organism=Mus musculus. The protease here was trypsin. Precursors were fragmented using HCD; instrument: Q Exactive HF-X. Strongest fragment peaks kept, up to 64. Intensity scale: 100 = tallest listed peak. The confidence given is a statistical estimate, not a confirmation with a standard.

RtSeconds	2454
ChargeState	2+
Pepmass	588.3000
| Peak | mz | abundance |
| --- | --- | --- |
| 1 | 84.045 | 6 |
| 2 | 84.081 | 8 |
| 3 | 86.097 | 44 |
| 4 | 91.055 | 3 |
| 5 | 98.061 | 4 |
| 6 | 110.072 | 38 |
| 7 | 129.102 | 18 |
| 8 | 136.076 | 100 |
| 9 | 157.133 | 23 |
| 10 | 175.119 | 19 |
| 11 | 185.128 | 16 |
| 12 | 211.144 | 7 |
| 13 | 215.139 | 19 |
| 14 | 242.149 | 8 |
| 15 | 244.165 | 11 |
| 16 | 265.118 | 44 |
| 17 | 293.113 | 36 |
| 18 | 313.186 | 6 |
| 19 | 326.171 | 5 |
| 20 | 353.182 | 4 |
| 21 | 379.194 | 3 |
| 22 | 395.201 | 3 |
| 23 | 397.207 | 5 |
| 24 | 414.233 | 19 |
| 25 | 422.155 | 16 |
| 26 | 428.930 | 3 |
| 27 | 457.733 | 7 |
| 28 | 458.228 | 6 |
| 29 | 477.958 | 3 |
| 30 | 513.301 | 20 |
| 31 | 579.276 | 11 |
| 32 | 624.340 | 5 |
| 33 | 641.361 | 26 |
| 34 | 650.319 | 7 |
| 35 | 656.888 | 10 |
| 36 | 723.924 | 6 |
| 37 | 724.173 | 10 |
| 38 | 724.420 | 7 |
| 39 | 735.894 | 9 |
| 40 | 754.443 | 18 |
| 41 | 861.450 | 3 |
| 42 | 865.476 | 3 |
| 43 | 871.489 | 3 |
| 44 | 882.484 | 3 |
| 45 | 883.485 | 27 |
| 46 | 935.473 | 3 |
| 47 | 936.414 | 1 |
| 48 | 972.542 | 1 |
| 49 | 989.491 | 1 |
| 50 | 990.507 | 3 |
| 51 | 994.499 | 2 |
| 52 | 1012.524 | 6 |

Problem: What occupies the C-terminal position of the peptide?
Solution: Arginine, written R.

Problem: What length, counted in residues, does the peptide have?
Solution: 10 residues.

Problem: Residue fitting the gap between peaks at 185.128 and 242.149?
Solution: With a residue mass of 57.021, glycine (G) matches the gap of 57.021.

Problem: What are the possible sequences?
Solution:
- YEELQVTAGR[+10.0083] (99%)

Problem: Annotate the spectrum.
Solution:
* 136.076 = imm(Y)
* 265.118 = a2
* 86.097 = imm(L/I)
* 293.113 = b2
* 883.485 = y8
* 641.361 = y6
* 513.301 = y5
* 414.233 = y4
* 754.443 = y7
* 185.128 = y1
* 422.155 = b3
* 242.149 = y2
* 313.186 = y3
* 1012.524 = y9
* 84.045 = imm(E-18)
* 397.207 = y4-17
* 865.476 = y8-18

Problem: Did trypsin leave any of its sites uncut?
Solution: No site was missed.

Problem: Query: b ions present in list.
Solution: b2 and b3.

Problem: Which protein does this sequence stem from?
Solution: Keratin, type II cytoskeletal 75 (Krt75, Q8BGZ7), residues 347 to 356; the same sequence is also encoded elsewhere (other genes: 5).